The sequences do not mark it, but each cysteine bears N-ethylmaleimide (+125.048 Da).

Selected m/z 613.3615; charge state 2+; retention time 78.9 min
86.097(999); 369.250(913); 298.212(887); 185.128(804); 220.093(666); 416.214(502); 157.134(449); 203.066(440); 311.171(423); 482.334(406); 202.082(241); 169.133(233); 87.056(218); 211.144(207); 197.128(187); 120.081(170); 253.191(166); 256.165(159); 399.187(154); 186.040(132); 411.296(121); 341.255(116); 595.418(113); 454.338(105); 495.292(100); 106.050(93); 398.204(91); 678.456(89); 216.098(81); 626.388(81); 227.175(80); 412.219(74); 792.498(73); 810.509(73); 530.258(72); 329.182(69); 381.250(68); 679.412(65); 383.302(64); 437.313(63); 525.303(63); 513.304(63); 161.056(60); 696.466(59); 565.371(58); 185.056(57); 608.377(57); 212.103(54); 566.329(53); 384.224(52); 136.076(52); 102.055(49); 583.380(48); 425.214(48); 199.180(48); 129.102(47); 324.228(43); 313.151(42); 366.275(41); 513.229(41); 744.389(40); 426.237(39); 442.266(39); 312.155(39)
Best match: ALIAIITNPVNS (confidence 99%)
Modified residues: none
Explained intensity: 82%
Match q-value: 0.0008
Neutral mass: 1224.708 Da
Order taken from the database: A1-L2, P9-V10
Fragment ions:
86.097(999) <immonium L/I>; 369.250(913) <b4>; 298.212(887) <b3>; 185.128(804) <b2>; 220.093(666) <y2>; 416.214(502) <y4>; 157.134(449) <a2>; 203.066(440) <y2-NH3>; 311.171(423) <internal NPV>; 482.334(406) <b5>; 202.082(241) <y2-H2O>; 169.133(233) <internal PV-CO>; 87.056(218) <immonium N>; 211.144(207) <?>; 197.128(187) <internal PV>; 120.081(170) <?>; 253.191(166) <?>; 256.165(159) <?>; 399.187(154) <y4-NH3>; 186.040(132) <?>; 411.296(121) <internal LIAI>; 341.255(116) <a4>; 595.418(113) <b6>; 454.338(105) <a5>; 495.292(100) <?>; 106.050(93) <y1>; 398.204(91) <y4-H2O>; 678.456(89) <b7-H2O>; 216.098(81) <internal TN>; 626.388(81) <?>; 227.175(80) <internal LI>; 412.219(74) <internal TNPV>; 792.498(73) <b8-H2O>; 810.509(73) <b8>; 530.258(72) <y5>; 329.182(69) <internal ITN>; 381.250(68) <?>; 679.412(65) <?>; 383.302(64) <?>; 437.313(63) <?>; 525.303(63) <?>; 513.304(63) <?>; 161.056(60) <?>; 696.466(59) <b7>; 565.371(58) <?>; 185.056(57) <?>; 608.377(57) <?>; 212.103(54) <internal NP>; 566.329(53) <?>; 384.224(52) <?>; 136.076(52) <?>; 102.055(49) <?>; 583.380(48) <?>; 425.214(48) <internal NPVN>; 199.180(48) <internal LI-CO>; 129.102(47) <?>; 324.228(43) <?>; 313.151(42) <internal TNP>; 366.275(41) <?>; 513.229(41) <y5-NH3>; 744.389(40) <y7>; 426.237(39) <internal ITNP>; 442.266(39) <internal IITN>; 312.155(39) <?>

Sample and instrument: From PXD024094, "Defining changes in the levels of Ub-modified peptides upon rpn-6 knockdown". The sample was taken from Caenorhabditis elegans. Enzyme: trypsin. Instrument: Q Exactive HF; fragmentation: HCD.